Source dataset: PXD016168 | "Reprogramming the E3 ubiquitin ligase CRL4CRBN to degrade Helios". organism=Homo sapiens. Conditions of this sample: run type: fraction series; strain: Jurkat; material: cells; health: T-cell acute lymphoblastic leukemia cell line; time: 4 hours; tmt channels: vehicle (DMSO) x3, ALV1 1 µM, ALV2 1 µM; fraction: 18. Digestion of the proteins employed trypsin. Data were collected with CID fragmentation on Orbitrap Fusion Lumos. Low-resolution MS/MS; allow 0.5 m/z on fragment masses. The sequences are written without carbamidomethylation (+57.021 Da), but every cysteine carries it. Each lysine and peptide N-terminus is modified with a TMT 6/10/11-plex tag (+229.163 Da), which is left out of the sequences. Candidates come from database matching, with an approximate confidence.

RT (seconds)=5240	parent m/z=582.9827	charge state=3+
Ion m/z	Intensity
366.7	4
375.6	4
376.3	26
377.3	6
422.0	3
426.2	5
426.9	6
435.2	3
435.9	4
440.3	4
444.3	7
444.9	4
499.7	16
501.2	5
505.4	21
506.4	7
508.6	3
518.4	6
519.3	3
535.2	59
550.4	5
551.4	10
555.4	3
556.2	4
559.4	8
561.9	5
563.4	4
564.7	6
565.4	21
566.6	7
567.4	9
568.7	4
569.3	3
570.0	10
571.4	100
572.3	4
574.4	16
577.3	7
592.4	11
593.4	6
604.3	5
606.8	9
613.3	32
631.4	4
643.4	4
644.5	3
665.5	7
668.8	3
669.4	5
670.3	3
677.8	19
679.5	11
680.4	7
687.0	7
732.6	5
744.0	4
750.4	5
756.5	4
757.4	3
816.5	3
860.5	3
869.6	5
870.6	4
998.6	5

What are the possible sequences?
EFYSLQASSEK (prob. 0.99)

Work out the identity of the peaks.
376.3	y1
505.4	y2
592.4	y3
679.5	y4
750.4	y5
669.4	b3
756.5	b4
869.6	b5
499.7	b6^2+
535.2	b7^2+
574.4	y3-18
377.3	y1 iso1

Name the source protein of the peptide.
Progesterone-induced-blocking factor 1 (PIBF1, Q8WXW3), residues 501 to 511.